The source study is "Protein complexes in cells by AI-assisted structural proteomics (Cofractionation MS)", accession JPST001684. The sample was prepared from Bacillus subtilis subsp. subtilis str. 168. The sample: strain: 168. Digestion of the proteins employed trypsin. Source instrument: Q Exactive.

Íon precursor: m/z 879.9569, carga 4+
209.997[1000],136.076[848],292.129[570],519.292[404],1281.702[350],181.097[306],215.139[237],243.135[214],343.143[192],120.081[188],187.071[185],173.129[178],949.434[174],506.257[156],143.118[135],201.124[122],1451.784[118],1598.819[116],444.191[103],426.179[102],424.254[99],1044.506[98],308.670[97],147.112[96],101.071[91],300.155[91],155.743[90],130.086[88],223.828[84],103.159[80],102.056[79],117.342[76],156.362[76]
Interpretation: YQLTPMNTLIEGELSDLFAVIQAIHEAPFQK
Match probability: 0.60
Could also be: another sequence or form (confidence 0.40)
Observed mass: 3515.798 Da
Ion assignments:
mz,ion
136.076,Imm-Y
292.129,b2
519.292,y4
1281.702,y11
215.139,internal-LT
243.135,internal-IE
343.143,internal-PMN
120.081,Imm-F
187.071,internal-EG
173.129,internal-LS-CO
949.434,b8
506.257,b4
201.124,internal-LS
1451.784,y13
444.191,internal-TPMN
1044.506,b9-H2O
147.112,y1
101.071,Imm-Q
300.155,internal-IEG
130.086,y1-NH3
102.056,Imm-E